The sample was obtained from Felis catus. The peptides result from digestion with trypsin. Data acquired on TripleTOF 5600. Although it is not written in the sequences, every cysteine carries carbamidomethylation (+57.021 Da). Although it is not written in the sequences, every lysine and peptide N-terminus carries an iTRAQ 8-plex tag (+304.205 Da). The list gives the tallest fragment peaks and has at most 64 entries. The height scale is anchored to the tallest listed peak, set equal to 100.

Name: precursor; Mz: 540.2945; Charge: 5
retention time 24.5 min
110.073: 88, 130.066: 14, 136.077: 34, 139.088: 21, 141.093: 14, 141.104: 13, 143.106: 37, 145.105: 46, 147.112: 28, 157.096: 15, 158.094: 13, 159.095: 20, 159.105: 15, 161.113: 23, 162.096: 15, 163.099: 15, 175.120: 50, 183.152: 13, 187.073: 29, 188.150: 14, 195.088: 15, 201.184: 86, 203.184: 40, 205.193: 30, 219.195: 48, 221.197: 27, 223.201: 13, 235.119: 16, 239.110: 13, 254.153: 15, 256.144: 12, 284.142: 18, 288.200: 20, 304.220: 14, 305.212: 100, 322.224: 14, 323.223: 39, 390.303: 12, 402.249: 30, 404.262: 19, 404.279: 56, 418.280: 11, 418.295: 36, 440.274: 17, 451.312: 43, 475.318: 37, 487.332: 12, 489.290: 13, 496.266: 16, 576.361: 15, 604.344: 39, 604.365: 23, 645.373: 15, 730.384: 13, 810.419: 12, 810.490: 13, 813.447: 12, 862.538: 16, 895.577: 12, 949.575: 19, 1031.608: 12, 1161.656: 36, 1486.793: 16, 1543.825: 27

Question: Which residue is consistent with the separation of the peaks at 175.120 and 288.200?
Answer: The observed gap, 113.080, agrees with the residue mass of leucine or isoleucine (L/I), 113.084.

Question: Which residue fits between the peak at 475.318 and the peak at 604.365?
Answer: The spacing of 129.047 matches glutamate (E), whose residue mass is 129.043.

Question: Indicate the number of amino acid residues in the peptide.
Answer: 19 amino acid residues.

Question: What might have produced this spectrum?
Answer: LGEVVNTHGPVEPDKDNIR
Estimated confidence: high, 90%
Also possible: -

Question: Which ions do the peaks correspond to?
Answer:
| m/z | ion |
|---|---|
| 175.120 | y1 |
| 288.200 | y2 |
| 402.249 | y3 |
| 949.575 | y5 |
| 1161.656 | y7 |
| 1486.793 | y10 |
| 1543.825 | y11 |
| 418.295 | b1 |
| 475.318 | b2 |
| 604.365 | b3 |
| 158.094 | y1-NH3 |
| 390.303 | a1 |
| 576.361 | a3 |
| 110.073 | H immonium |
| 305.212 | intact tag |

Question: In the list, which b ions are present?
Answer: b1, b2 and b3.

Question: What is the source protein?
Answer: Glycylpeptide N-tetradecanoyltransferase (NMT1, A0ABI7WYW0), residues 128 to 146.

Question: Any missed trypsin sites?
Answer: The chain stayed uncut after K15, which makes 1.

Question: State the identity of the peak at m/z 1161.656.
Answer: At m/z 1161.656: y7, corresponding to the last 7 residues (PDKDNIR), charge 1+.